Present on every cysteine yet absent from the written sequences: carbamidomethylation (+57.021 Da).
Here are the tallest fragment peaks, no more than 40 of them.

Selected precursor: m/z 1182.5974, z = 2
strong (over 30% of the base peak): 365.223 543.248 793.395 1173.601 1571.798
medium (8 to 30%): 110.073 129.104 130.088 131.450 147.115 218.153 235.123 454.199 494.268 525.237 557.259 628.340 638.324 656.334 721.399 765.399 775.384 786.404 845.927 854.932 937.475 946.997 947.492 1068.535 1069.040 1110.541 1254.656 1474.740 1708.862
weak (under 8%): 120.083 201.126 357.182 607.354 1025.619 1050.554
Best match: EVGADAIHPGYGFLSENLEFAK - secure, 99%
Molecular formula: C108H158N26O34
Calculated mass: 2363.1434 Da
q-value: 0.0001
Neutral mass: 2363.180 Da
Order not fixed by the main ion series: E1-V2, G3-A4, G10-Y11, G12-F13, S15-E16
Ions assigned:
mz,ion
110.073,H immonium
120.083,F immonium
129.104,y1-H2O
130.088,y1-NH3
147.115,y1
201.126,a2
218.153,y2
235.123,int(HP)
357.182,b4
365.223,y3
454.199,b5-H2O
494.268,y4
525.237,b6-H2O
543.248,b6
607.354,y5
628.340,a7
638.324,b7-H2O
656.334,b7
721.399,y6
765.399,a8
775.384,b8-H2O
786.404,y14^2
793.395,b8
845.927,y15-H2O^2
854.932,y15^2
937.475,y8
946.997,y17^2
947.492,y17^2+i
1050.554,y9
1068.535,y20^2
1069.040,y20^2+i
1110.541,b11
1173.601,precursor-H2O^2
1254.656,y11
1474.740,y13
1571.798,y14
1708.862,y15

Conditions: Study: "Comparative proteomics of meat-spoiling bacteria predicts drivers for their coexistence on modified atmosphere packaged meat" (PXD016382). Sample details: material: bacterial cells; medium: meat simulation medium; time: exponential growth phase. Proteins were digested with trypsin. Setup: Q Exactive HF-X, HCD.